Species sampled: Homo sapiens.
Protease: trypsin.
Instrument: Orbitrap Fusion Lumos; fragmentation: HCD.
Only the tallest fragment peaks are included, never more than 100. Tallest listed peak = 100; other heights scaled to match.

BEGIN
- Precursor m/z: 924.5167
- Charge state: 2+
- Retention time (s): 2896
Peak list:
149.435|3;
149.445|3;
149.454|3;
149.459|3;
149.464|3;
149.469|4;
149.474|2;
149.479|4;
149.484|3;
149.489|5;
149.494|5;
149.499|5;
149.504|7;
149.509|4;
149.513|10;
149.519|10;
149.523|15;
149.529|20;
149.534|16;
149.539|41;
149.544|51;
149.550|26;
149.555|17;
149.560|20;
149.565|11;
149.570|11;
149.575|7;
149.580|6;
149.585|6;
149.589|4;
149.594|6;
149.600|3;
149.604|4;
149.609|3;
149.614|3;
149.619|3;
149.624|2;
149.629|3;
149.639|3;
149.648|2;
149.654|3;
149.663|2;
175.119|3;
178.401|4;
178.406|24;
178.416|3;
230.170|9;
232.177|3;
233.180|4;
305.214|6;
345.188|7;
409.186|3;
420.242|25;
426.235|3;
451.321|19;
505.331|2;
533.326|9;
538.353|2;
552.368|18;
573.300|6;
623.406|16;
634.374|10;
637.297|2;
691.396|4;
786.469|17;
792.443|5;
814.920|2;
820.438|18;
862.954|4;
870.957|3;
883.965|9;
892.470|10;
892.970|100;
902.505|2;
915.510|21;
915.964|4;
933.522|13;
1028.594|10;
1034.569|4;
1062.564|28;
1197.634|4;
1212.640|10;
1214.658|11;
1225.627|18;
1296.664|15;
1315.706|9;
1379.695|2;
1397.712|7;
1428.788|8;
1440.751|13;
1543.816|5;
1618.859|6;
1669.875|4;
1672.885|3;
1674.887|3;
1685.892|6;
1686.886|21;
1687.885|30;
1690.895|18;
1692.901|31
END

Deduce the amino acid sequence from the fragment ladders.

Neutral mass 1847.019 Da (precursor m/z 924.5167, 2+).

Start at 19.018 (water plus a proton) and follow the y series from the C-terminus:
y1 451.321: +432.303 = K(+304.21)
y2 552.368: +101.047 = T
y3 623.406: +71.038 = A
y4 786.469: +163.063 = Y
y5 915.510: +129.041 = E
y6 1028.594: +113.084 = L/I
y(n) 1214.658: +186.064 = possibly W, or A + D, or E + G (order not shown)
y(n) 1315.706: +101.048 = T
y(n) 1428.788: +113.082 = L/I
Remaining mass between the last y ion and MH+: 419.24 = D with the terminal +304.21

In the b series, reading runs from the N-terminus and begins at a proton (1.007):
b1 420.242: +419.235 = D with the terminal +304.21
b2 533.326: +113.084 = L/I
b3 634.374: +101.048 = T
b4 691.396: +57.022 = G
b5 820.438: +129.042 = E
b6 933.522: +113.084 = L/I
b7 1062.564: +129.042 = E
b8 1225.627: +163.063 = Y
b9 1296.664: +71.037 = A
b10 1397.712: +101.048 = T
The whole peptide (MH+ - H2O) lies 432.30 above the last b ion, matching K(+304.21)

The peptide comes out as [TMTpro]-DLTGELEYATK[TMTpro], calculated mass 1847.017 Da. The ladders do not distinguish L from I.

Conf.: near certain, 99%
Labelled peaks:
451.32,y1
552.37,y2
623.41,y3
786.47,y4
915.51,y5
1028.59,y6
1214.66,y8
1315.71,y9
1428.79,y10
420.24,b1
533.33,b2
634.37,b3
691.40,b4
820.44,b5
933.52,b6
1062.56,b7
1225.63,b8
1296.66,b9
1397.71,b10
1197.63,y8-NH3
1379.70,b10-H2O
505.33,a2
792.44,a5
1034.57,a7
305.21,whole tag